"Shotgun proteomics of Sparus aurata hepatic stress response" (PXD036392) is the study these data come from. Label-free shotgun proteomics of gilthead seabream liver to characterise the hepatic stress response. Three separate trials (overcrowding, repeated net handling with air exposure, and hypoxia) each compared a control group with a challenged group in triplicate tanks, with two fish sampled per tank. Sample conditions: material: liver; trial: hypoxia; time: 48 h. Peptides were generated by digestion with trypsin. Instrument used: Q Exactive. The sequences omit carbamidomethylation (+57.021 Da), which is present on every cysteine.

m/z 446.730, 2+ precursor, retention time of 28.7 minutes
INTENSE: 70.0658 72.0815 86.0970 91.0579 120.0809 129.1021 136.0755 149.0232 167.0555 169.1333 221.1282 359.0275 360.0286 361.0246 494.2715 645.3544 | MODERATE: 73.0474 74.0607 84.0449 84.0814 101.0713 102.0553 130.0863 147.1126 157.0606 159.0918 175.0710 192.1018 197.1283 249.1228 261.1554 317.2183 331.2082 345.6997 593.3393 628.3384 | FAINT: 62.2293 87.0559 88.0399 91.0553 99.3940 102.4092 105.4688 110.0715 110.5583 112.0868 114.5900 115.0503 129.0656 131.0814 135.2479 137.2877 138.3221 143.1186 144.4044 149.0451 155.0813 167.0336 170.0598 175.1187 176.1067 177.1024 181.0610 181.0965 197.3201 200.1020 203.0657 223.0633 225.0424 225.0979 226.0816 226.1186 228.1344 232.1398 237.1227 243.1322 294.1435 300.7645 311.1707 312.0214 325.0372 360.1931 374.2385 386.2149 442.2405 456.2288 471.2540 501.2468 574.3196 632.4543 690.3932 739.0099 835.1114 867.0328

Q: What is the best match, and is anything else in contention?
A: SDPVYVGR [secure]

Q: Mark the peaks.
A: immonium P 70.0658, immonium V 72.0815, immonium D 88.0399, immonium R-NH3 112.0868, immonium Y 136.0755, a2 175.0710, y1 175.1187, b2 203.0657, y2 232.1398, y3 331.2082, y6^2 345.6997, int(PVY) 360.1931, y4 494.2715, y5 593.3393, y6 690.3932

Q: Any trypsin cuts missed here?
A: Missed cleavages: none.